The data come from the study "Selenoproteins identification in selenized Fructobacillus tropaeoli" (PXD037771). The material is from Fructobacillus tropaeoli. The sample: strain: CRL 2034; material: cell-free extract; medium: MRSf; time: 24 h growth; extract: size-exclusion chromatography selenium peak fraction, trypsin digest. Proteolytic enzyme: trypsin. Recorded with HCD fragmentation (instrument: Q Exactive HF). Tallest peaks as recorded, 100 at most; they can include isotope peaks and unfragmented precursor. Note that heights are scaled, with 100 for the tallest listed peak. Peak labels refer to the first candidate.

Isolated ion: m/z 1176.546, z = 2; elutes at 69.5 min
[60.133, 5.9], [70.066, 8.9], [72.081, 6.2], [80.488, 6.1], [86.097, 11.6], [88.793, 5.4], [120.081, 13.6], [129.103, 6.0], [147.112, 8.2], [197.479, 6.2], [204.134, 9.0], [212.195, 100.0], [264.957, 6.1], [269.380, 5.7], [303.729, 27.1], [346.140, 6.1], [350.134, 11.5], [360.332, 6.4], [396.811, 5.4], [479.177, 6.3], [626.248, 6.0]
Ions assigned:
m/z 147.112: y_1
m/z 204.134: y_2
m/z 479.177: b_4
m/z 626.248: b_5
m/z 129.103: y_1-H2O
m/z 346.140: b_3-H2O
m/z 350.134: internal FSD
m/z 86.097: imm L/I
m/z 120.081: imm F
Proposed sequence: EFSDFLSFGIMGSGSSTGNNLGK
Conf.: 0.60
Other contenders: none found